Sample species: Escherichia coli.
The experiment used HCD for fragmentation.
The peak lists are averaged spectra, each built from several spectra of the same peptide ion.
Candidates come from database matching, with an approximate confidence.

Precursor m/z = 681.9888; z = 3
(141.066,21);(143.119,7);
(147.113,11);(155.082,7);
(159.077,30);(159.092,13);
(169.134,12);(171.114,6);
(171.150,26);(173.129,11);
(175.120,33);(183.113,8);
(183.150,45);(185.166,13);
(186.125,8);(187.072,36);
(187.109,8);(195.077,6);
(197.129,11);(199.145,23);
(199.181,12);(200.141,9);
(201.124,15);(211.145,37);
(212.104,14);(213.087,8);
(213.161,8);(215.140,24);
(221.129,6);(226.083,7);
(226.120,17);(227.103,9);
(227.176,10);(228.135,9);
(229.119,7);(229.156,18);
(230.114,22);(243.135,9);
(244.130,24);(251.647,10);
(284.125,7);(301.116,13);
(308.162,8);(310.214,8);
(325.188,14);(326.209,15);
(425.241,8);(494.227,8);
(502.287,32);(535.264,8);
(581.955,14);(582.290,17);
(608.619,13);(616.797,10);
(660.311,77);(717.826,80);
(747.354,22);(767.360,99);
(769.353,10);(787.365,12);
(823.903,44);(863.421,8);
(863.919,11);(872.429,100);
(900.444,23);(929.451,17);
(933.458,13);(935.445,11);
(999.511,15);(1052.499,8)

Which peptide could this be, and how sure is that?
1. GENPLVDSYSAFFDNGRR (99%)

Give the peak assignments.
175.120 [y1], 502.287 [y4], 251.647 [y4^2], 535.264 [y9^2], 616.797 [y10^2], 660.311 [y11^2], 717.826 [y12^2], 767.360 [y13^2], 823.903 [y14^2], 872.429 [y15^2], 581.955 [y15^3], 929.451 [y16^2], 187.072 [b2], 301.116 [b3], 243.135 [y4-17^2], 747.354 [y6-17], 1052.499 [y9-17], 863.421 [y15-18^2], 863.919 [y15-17^2], 494.227 [b5-17], 159.077 [a2], 183.150 [PL-28 internal], 185.166 [LV-28 internal], 211.145 [PL internal], 212.104 [NP internal], 213.161 [LV internal], 310.214 [PLV internal], 325.188 [NPL internal], 425.241 [PLVD internal], 582.290 [y15^3 M+1]